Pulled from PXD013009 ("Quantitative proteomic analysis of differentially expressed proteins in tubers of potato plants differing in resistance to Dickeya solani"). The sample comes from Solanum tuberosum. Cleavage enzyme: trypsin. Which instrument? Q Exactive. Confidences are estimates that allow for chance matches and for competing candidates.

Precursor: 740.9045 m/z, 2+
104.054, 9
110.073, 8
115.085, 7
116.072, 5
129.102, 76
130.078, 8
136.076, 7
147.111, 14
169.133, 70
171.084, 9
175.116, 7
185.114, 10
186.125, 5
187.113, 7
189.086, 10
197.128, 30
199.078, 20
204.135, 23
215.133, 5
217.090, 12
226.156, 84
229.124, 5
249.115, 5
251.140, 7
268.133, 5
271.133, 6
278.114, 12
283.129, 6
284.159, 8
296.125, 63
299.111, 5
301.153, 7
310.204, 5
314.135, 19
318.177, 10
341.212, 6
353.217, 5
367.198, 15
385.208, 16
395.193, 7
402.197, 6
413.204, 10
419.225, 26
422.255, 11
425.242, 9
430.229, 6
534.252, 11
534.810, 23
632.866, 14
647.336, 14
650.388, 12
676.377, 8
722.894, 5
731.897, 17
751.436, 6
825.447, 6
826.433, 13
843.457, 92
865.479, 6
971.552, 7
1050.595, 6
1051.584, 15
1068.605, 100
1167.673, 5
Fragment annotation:
| m/z | ion |
|---|---|
| 1068.605 | y10 |
| 843.457 | y8 |
| 226.156 | int PK |
| 129.102 | y1-18 |
| 169.133 | int PV-28 |
| 296.125 | b3-18 |
| 197.128 | int PV |
| 419.225 | y4 |
| 534.810 | y10^2+ |
| 204.135 | y2 |
| 314.135 | b3 |
| 731.897 | precursor-18^2+ |
| 385.208 | a4 |
| 1051.584 | y10-17 |
| 147.111 | y1 |
| 647.336 | y6 |
| 632.866 | y12^2+ |
| 826.433 | y8-17 |
| 650.388 | int PKPVLD |
| 534.252 | y5 |
| 318.177 | y3 |
| 189.086 | a2 |
| 413.204 | b4 |
| 425.242 | int PVLD |
| 284.159 | int SPV |
| 676.377 | y13^2+ |
| 971.552 | y9 |
| 395.193 | b4-18 |
| 301.153 | y3-17 |
| 825.447 | y8-18 |
| 402.197 | y4-17 |
| 1050.595 | y10-18 |
| 186.125 | y2-18 |
| 1167.673 | y11 |
Proposed sequence: ESPVPKPVLDTNGK (99%)
Molecular formula: C65H109N17O22 | Calculated monoisotopic mass: 1479.7933 Da | Precursor error: +0.8 ppm | Backbone bonds with an ion: 12 of 13 | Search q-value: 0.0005 | Measured neutral mass: 1479.794 Da | Order not shown by the fragments: P7-V8